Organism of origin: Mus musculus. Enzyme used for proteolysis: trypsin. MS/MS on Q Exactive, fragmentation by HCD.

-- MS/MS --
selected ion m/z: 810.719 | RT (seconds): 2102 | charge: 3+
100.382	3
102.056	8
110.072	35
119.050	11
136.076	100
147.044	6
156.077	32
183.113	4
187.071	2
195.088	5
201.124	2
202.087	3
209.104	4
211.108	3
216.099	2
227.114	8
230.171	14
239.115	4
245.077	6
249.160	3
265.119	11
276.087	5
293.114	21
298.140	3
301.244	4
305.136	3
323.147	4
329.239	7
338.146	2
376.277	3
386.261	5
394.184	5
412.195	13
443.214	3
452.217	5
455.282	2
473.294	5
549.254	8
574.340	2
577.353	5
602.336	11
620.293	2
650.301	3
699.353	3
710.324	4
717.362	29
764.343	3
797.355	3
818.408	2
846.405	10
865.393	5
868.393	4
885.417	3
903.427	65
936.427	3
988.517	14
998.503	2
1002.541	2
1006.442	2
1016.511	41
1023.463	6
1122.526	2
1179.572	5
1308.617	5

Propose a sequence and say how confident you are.
- (tmt)-VGSEDEGLYEVSATNTHGQAH, 99%

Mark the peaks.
{"102.06": "imm(E)", "110.07": "imm(H)", "136.08": "imm(Y)", "156.08": "y1+", "187.07": "internal EG", "195.09": "internal HG", "209.10": "y2-H2O+", "216.10": "internal TN", "227.11": "y2+", "230.17": "tag ion", "239.12": "internal TH", "245.08": "internal ED", "265.12": "internal YE-CO", "293.11": "internal YE", "301.24": "a1+", "323.15": "internal HGQ", "329.24": "b1+", "338.15": "y3-NH3+", "386.26": "b2+", "394.18": "y4-H2O+", "412.20": "y4+", "455.28": "b3-H2O+", "473.29": "b3+", "549.25": "y5+", "574.34": "a4+", "602.34": "b4+", "650.30": "y6+", "699.35": "b5-H2O+", "717.36": "b5+", "764.34": "y7+", "818.41": "a6+", "846.41": "b6+", "865.39": "y8+", "885.42": "b7-H2O+", "903.43": "b7+", "936.43": "y9+", "988.52": "a8+", "998.50": "b8-H2O+", "1006.44": "y10-NH3+", "1016.51": "b8+", "1023.46": "y10+", "1122.53": "y11+", "1179.57": "b9+", "1308.62": "b10+"}

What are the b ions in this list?
b1, b2, b3, b4, b5, b6, b7, b8, b9 and b10.

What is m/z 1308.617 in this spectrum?
What appears at m/z 1308.617 is b10+, namely the first 10 residues (VGSEDEGLYE), charge 1+.

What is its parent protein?
Striated muscle-specific serine/threonine-protein kinase (Speg, Q62407), residues 1131 to 1151.

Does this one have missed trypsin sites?
None.